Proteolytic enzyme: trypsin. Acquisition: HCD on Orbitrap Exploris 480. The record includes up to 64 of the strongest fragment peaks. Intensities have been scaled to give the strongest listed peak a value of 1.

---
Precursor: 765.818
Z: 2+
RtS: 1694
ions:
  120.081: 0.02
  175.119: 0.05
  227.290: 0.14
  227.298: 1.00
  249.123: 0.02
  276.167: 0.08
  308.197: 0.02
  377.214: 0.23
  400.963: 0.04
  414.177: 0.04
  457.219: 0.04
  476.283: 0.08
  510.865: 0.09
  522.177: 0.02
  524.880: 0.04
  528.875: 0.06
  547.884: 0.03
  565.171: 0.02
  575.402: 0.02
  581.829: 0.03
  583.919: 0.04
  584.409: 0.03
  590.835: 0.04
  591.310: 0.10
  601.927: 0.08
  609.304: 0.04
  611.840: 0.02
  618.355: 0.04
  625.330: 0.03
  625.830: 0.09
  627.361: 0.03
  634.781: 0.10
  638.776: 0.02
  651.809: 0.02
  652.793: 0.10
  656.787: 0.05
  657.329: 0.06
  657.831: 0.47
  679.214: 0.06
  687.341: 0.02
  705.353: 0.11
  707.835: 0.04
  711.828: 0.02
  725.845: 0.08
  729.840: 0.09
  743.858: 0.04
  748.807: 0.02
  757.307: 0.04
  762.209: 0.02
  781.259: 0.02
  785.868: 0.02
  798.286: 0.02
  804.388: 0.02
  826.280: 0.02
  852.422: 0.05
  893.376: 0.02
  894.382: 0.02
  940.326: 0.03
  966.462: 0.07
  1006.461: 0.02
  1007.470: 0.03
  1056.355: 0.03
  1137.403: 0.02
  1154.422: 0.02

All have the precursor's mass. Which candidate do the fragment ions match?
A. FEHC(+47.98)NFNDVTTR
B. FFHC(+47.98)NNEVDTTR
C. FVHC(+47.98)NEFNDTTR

A - FEHC(+47.98)NFNDVTTR.

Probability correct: 90%
Peak labels: 175.119 is y1; 276.167 is y2; 377.214 is y3; 476.283 is y4; 591.310 is y5; 705.353 is y6; 852.422 is y7; 966.462 is y8; 414.177 is b3; 565.171 is b4; 679.214 is b5; 826.280 is b6; 940.326 is b7; 1154.422 is b9; 687.341 is y6-H2O; 1137.403 is b9-NH3; 249.123 is a2; 798.286 is a6; 757.307 is prec-NH3²⁺; 120.081 is immonium F